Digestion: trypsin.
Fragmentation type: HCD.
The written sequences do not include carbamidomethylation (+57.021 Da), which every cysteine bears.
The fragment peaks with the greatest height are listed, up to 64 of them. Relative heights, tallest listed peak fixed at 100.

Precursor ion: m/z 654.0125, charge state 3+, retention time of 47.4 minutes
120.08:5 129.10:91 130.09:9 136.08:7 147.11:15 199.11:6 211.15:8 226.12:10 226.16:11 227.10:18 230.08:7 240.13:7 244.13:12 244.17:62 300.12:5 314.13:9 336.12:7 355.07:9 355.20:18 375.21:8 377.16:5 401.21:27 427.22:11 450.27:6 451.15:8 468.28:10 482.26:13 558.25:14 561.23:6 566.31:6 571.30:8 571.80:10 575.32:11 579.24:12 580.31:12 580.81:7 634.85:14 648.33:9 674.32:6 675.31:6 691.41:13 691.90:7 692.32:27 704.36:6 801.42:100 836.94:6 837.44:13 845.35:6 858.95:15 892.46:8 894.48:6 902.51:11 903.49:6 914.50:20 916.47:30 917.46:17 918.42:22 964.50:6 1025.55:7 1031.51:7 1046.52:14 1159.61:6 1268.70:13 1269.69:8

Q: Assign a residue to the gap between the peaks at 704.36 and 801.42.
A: Gap: 97.06 | Match: proline (P) | Residue mass: 97.05

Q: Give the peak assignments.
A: y7 801.42, y1-18 129.10, y2 244.17, y16^2+ 916.47, b6 692.32, y7^2+ 401.21, b8 918.42, y8 914.50, internal PEK 355.20, b2-17 227.10, y1 147.11, y11^2+ 634.85, b9 1046.52, y11 1268.70, b5 579.24, b10^2+ 580.31, b2 244.13, y5 575.32, internal LPES 427.22, y2-18 226.16, internal LPEK 468.28, b10-17^2+ 571.80, b2-18 226.12, internal PES 314.13, p-17^3+ 648.33, y1-17 130.09, y3 375.21, b10-18^2+ 571.30, internal LP 211.15, internal N[Deamidated]GYD 451.15, immonium Y 136.08, internal N[Deamidated]GY 336.12, b5-18 561.23, y6 704.36, b6-18 674.32, b10 1159.61, b6-17 675.31

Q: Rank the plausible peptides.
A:
  KN[Deamidated]GYDLPEKLPESLMPK - high

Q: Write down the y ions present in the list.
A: y1, y2, y3, y5, y6, y7, y8, y11 and y16.

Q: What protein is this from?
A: RalBP1-associated Eps domain-containing protein 1 (REPS1, Q96D71), residues 354 to 370.

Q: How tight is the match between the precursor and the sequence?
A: By calculation the m/z is 654.0080, which means an error of +6.8 ppm.